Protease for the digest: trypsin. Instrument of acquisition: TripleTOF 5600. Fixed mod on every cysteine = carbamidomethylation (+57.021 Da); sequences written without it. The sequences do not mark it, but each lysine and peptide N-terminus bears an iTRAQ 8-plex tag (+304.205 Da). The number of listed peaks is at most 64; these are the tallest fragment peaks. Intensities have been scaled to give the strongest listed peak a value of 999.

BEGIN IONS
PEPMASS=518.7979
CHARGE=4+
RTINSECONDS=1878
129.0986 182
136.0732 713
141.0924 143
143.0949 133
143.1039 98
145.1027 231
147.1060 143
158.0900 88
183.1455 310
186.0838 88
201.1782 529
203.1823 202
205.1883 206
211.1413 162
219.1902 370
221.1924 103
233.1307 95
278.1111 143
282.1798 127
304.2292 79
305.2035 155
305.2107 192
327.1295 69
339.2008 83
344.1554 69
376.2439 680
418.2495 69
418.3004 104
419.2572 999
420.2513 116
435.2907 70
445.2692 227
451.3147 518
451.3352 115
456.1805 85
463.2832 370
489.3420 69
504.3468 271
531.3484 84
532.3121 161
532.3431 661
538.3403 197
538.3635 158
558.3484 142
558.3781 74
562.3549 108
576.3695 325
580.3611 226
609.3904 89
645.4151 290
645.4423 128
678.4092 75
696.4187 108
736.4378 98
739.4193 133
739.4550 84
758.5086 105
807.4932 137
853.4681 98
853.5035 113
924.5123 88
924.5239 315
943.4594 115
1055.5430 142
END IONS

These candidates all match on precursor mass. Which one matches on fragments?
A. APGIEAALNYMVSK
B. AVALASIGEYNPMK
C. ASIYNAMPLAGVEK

Option C, ASIYNAMPLAGVEK.

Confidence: secure, 99%
Marked peaks: 136.07 -> immonium Y | 376.24 -> b1+ | 451.31 -> y1+ | 463.28 -> b2+ | 576.37 -> b3+ | 445.27 -> b2-H2O+ | 580.36 -> y2+ | 305.21 -> whole tag | 558.35 -> b3-H2O+ | 1055.54 -> b7+ | 807.49 -> y5+ | 739.42 -> b4+ | 282.18 -> int. PLA | 562.35 -> y2-H2O+ | 853.47 -> b5+ | 736.44 -> y4+ | 924.51 -> b6+ | 339.20 -> int. PLAG | 435.29 -> a2+